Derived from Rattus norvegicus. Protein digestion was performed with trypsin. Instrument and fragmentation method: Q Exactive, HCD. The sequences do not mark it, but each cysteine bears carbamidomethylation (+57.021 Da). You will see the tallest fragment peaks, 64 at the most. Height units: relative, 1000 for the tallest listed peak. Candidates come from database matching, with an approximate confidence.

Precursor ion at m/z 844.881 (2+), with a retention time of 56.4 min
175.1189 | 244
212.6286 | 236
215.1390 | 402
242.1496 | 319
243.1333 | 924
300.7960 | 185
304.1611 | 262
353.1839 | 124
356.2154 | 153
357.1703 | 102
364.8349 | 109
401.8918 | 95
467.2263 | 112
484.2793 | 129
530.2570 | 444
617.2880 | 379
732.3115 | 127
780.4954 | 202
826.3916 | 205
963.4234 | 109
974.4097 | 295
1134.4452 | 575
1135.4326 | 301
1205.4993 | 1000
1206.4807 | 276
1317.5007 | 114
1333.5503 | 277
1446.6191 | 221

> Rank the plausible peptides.
IELQACNQDSPEER, 99%

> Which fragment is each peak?
175.1189,y1 +R
304.1611,y2 +E
530.2570,y4 +PE
617.2880,y5 +S
732.3115,y6 +D
974.4097,y8 +NQ
1134.4452,y9 +C
1205.4993,y10 +A
1333.5503,y11 +Q
1446.6191,y12 +L
243.1333,b2 +IE
356.2154,b3 +L
484.2793,b4 +Q
215.1390,a2
242.1496,internal LQ

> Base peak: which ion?
The peak at m/z 1205.4993 belongs to y10, i.e. the last 10 residues (ACNQDSPEER), charge 1+.

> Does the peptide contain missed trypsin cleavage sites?
Missed cleavages: none.